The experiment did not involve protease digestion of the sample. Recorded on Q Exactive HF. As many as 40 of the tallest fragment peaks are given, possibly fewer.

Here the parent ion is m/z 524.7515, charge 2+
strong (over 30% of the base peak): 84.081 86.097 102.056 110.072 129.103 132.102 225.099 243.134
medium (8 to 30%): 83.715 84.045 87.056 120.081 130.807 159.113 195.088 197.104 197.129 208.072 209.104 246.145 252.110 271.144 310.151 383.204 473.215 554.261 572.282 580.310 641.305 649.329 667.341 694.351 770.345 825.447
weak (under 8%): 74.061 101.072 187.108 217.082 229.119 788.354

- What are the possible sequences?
  AHTYVSEEL [0.99]

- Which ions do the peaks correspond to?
  132.102 y1; 209.104 b2; 310.151 b3; 473.215 b4; 572.282 b5; 788.354 b7; 243.134 y2-H2O; 641.305 b6-H2O; 770.345 b7-H2O; 159.113 int VS-CO; 187.108 int VS; 217.082 int SE; 74.061 immonium T; 84.045 immonium E-H2O; 86.097 immonium L/I; 102.056 immonium E; 110.072 immonium H

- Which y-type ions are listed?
  y1.

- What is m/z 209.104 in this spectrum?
  The signal at m/z 209.104 corresponds to b2, namely the first 2 residues (AH), charge 1+.

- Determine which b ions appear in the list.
  b2, b3, b4, b5 and b7.

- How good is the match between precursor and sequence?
  Error in ppm: +1.1 (calculated m/z 524.7509).